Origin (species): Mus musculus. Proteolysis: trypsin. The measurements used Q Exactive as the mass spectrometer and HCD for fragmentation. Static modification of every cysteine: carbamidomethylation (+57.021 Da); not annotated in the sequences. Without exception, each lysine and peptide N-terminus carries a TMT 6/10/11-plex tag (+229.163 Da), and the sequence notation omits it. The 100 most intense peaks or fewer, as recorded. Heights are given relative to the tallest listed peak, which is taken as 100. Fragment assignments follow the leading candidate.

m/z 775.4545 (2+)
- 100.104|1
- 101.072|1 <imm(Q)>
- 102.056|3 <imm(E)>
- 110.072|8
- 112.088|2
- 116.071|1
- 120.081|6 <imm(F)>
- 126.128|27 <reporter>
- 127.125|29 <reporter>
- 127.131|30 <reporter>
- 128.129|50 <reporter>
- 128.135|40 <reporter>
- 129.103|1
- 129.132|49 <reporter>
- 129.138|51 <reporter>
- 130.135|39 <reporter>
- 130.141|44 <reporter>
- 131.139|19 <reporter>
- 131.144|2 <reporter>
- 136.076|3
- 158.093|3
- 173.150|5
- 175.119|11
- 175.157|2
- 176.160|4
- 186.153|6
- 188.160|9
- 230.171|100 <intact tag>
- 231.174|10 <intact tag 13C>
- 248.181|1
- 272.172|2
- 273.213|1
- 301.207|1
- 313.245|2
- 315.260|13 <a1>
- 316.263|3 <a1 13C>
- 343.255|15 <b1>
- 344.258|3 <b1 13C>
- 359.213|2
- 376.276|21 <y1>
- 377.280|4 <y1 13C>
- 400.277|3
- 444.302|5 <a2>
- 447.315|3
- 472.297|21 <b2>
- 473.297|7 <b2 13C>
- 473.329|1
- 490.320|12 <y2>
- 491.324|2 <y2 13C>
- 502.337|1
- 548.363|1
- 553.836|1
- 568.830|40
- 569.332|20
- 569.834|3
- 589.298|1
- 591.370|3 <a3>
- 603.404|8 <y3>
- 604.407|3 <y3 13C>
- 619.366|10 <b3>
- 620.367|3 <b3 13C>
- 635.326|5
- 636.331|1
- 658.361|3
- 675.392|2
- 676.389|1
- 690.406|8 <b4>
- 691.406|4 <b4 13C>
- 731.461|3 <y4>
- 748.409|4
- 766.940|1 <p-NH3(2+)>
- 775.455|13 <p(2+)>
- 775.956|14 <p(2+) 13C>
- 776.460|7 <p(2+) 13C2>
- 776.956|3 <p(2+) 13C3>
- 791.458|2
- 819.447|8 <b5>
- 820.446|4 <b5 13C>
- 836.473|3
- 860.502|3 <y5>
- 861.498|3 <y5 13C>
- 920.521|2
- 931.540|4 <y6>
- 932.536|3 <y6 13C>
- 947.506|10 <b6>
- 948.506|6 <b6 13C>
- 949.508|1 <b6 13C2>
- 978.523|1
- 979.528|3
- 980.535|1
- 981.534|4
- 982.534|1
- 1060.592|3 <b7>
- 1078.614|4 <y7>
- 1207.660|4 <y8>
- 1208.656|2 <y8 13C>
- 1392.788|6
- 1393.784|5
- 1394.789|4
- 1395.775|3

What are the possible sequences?
#1 IEFAEQINK [99%]